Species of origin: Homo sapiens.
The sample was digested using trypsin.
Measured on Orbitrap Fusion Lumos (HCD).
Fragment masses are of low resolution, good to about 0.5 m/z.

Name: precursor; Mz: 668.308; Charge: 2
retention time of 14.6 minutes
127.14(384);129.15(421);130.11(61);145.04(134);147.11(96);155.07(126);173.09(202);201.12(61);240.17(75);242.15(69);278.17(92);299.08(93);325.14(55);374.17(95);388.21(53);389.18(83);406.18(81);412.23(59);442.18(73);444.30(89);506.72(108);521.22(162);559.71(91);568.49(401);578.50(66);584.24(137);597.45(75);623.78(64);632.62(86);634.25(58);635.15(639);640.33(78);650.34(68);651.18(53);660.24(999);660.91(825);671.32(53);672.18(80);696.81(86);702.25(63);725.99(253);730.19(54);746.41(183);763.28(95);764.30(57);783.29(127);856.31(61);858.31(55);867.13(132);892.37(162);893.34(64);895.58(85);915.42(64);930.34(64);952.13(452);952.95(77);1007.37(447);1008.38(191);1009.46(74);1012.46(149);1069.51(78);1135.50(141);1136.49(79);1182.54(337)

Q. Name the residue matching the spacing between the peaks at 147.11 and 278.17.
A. The match is methionine (M): gap 131.06, residue mass 131.04.

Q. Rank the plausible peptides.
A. AEKDEEIDQMK
Probability: 99%

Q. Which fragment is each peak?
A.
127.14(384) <unknown>;129.15(421) <y1-H2O>;130.11(61) <unknown>;145.04(134) <unknown>;147.11(96) <y1>;155.07(126) <unknown>;173.09(202) <a2>;201.12(61) <b2>;240.17(75) <unknown>;242.15(69) <unknown>;278.17(92) <y2>;299.08(93) <unknown>;325.14(55) <unknown>;374.17(95) <unknown>;388.21(53) <y3-H2O>;389.18(83) <y3-NH3>;406.18(81) <y3>;412.23(59) <unknown>;442.18(73) <unknown>;444.30(89) <b4>;506.72(108) <unknown>;521.22(162) <y4>;559.71(91) <unknown>;568.49(401) <y9²⁺>;578.50(66) <unknown>;584.24(137) <unknown>;597.45(75) <unknown>;623.78(64) <y10-H2O²⁺>;632.62(86) <y10²⁺>;634.25(58) <y5>;635.15(639) <unknown>;640.33(78) <unknown>;650.34(68) <unknown>;651.18(53) <unknown>;660.24(999) <precursor-NH3²⁺>;660.91(825) <unknown>;671.32(53) <unknown>;672.18(80) <unknown>;696.81(86) <unknown>;702.25(63) <b6>;725.99(253) <unknown>;730.19(54) <unknown>;746.41(183) <unknown>;763.28(95) <y6>;764.30(57) <y6+i>;783.29(127) <unknown>;856.31(61) <unknown>;858.31(55) <unknown>;867.13(132) <unknown>;892.37(162) <y7>;893.34(64) <y7+i>;895.58(85) <unknown>;915.42(64) <unknown>;930.34(64) <b8>;952.13(452) <unknown>;952.95(77) <unknown>;1007.37(447) <y8>;1008.38(191) <y8+i>;1009.46(74) <unknown>;1012.46(149) <unknown>;1069.51(78) <unknown>;1135.50(141) <y9>;1136.49(79) <y9+i>;1182.54(337) <unknown>

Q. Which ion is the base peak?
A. The identity of the m/z 660.24 peak is precursor-NH3²⁺: the whole peptide after loss of ammonia.

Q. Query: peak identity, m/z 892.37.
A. Ion y7 is the peak at m/z 892.37: the last 7 residues (EEIDQMK), charge 1+.